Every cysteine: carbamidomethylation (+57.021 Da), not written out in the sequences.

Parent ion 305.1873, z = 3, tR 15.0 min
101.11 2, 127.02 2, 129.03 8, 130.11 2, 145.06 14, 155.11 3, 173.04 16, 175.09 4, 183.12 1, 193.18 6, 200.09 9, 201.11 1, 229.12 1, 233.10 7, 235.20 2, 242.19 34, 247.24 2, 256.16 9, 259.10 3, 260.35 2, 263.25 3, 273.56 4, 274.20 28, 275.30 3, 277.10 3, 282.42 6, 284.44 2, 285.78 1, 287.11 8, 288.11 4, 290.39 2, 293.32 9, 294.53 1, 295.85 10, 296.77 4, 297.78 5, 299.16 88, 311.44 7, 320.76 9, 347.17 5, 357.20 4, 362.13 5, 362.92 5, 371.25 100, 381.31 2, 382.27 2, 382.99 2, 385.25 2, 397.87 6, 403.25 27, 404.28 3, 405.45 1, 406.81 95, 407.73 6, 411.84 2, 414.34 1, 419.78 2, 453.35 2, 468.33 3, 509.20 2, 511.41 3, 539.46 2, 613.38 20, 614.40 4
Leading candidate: TAKPLEVR (99%)
Molecular formula: C40H72N12O12 | Calculated monoisotopic mass: 912.5393 Da | Mass error: +0.9 ppm | Matched intensity: 69% | Bonds covered: 7 of 7 | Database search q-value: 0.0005 | Taxon: Bacillus subtilis | Precursor neutral mass: 912.540 Da | Residues the ladder does not order: none
Identified fragments: 145.06: a2 | 155.11: b2-H2O | 173.04: b2 | 175.09: y1 | 200.09: b4²⁺ | 256.16: b5²⁺ or y2-H2O | 274.20: y2 | 299.16: parent-H2O³⁺ | 320.76: b6²⁺ | 371.25: y6²⁺ | 403.25: y3 | 404.28: y3 isotope | 406.81: y7²⁺ | 511.41: b5 | 613.38: y5 | 614.40: y5 isotope

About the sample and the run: The sample derives from Bacillus subtilis subsp. subtilis str. 168. Sample conditions: strain: 168 trp+; material: cells; extract: trypsin digest; method: LTQ Orbitrap Elite, CID. Proteolysis: trypsin. Fragmentation technique: CID. Expect fragment mass errors of up to 0.5 m/z.